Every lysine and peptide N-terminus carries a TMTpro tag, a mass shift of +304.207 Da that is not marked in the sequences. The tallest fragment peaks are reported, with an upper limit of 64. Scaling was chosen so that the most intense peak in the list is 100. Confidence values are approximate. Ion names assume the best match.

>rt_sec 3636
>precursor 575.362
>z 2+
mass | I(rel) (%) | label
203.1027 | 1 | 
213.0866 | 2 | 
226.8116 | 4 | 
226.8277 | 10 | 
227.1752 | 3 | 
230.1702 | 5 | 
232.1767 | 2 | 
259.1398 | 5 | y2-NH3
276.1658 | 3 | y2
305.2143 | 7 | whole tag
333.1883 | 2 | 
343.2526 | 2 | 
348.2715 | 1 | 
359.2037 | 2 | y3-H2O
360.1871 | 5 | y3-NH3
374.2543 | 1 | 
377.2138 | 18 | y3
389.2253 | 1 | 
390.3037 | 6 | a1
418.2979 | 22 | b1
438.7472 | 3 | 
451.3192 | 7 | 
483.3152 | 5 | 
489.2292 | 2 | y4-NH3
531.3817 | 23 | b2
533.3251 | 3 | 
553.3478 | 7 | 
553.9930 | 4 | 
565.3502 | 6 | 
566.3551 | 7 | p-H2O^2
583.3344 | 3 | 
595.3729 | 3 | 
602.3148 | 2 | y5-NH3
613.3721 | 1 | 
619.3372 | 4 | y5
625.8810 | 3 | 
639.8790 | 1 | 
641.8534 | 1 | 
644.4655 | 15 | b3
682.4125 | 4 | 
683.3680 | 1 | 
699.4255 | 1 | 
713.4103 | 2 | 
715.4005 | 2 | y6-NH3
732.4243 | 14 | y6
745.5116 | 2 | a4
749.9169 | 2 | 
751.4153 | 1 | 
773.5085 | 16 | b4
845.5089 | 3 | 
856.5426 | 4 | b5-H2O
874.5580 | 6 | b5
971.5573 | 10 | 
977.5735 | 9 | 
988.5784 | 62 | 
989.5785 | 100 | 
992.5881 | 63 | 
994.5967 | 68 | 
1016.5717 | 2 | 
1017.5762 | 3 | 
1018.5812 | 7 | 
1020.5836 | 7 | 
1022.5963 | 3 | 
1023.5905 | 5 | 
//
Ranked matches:
1. IILETTR, 98%
PTMs: only the fixed ones
Chemical formula: C45[13C]7H93N11[15N]2O15
Calculated mass: 1148.7090 Da
Explained intensity: 27%
Backbone bonds with an ion: 5 of 6

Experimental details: Sample source (organism): Bdellovibrio bacteriovorus HD100. Protein cleavage by trypsin. Instrument for these spectra: Orbitrap Fusion Lumos.